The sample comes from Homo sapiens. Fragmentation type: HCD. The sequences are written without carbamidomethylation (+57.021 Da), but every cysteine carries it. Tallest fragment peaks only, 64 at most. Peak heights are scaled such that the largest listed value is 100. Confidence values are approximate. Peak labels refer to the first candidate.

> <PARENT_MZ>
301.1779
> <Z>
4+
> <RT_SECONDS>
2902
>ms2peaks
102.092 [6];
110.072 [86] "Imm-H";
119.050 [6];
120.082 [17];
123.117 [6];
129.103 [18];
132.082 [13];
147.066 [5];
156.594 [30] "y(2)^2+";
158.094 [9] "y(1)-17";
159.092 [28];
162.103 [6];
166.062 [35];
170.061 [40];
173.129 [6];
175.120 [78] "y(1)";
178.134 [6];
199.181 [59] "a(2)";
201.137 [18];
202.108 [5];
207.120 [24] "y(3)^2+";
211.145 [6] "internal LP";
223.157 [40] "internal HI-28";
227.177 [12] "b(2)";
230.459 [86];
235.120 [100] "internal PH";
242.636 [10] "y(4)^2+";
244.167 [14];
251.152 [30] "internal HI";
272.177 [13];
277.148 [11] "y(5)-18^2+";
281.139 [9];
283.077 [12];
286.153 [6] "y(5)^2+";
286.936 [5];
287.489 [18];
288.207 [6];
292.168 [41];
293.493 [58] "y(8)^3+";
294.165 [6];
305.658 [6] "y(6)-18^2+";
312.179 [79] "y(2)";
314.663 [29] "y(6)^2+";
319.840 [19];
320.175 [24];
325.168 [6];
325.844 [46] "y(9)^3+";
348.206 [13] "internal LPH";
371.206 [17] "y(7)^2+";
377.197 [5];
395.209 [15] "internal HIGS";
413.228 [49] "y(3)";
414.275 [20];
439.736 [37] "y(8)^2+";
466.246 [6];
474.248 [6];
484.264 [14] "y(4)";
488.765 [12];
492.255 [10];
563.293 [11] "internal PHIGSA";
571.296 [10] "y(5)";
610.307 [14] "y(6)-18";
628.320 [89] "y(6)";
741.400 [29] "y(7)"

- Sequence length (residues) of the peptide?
  A total of 11 residues.

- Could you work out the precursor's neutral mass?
  Mass (neutral) 1200.682 Da, computed as (m/z − 1.00728) × 4.

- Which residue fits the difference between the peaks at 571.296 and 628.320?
  gap=57.024; residue=glycine (G); residue mass=57.021

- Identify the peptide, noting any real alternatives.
  ILPHIGSATHR, probability 99%

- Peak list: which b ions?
  b2.

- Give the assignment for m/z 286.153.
  For m/z 286.153, the assignment is y(5)^2+: the last 5 residues (SATHR), charge 2+.

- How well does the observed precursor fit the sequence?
  Error +8.1 ppm vs. calculated m/z 301.1755.

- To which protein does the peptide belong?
  Glyoxylate reductase/hydroxypyruvate reductase (GRHPR, Q9UBQ7), residues 290 to 300.